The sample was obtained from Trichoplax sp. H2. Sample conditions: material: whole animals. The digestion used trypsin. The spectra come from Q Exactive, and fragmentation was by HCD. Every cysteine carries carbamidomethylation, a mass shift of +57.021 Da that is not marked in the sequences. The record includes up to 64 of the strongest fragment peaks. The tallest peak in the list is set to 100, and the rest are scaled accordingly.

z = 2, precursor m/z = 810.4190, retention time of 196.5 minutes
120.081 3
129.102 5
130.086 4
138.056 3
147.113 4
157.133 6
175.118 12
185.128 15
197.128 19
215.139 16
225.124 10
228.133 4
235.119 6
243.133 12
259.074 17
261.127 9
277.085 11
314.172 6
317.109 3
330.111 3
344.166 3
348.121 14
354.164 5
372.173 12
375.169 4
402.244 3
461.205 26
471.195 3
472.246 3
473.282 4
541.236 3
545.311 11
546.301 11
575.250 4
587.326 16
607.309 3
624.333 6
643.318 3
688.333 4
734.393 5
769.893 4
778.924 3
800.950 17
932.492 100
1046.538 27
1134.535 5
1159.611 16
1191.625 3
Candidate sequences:
1. IAEM[Oxidation]LNPTFNANLR (confidence 0.90)
Mods: oxidation on M4
Elemental formula: C70H114N20O22S
Calculated monoisotopic mass: 1618.8137 Da
Error: +6.0 ppm
Share of listed intensity explained: 64%
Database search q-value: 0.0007
Neutral mass: 1618.823 Da
Explained peaks:
ion	m/z
y8+	932.492
y9+	1046.538
b4+	461.205
EM[Oxidation]-H2O internal	259.074
y5+	587.326
y10+	1159.611
b2+	185.128
AEM[Oxidation] internal	348.121
y1+	175.118
EM[Oxidation] internal	277.085
M[Oxidation]L internal	261.127
b3+	314.172
a2+	157.133
b6-CH4SO+	624.333
y6+	734.393
M[Oxidation]LN internal	375.169
y4+	473.282
LN internal	228.133
b6+	688.333
y3+	402.244
imm F	120.081
AEM[Oxidation]-H2O internal	330.111